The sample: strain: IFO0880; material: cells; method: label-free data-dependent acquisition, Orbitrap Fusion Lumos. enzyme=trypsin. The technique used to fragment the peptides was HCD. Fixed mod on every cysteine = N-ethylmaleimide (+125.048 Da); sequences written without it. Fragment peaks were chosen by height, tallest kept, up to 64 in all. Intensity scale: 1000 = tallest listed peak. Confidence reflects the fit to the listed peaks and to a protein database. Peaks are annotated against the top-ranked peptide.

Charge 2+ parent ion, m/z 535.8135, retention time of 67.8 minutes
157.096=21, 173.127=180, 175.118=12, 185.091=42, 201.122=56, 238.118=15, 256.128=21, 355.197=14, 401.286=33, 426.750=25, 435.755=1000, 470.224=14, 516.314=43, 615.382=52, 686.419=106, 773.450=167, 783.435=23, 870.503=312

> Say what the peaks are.
175.118 y1
401.286 y3
516.314 y4
615.382 y5
686.419 y6
773.450 y7
870.503 y8
435.755 y8 2+
201.122 b2
426.750 y8-H2O 2+
173.127 a2
157.096 int. PS-CO
185.091 int. PS
238.118 int. PSA-H2O
256.128 int. PSA
355.197 int. PSAV
470.224 int. PSAVD

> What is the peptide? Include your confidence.
#1 SLPSAVDILR | 0.99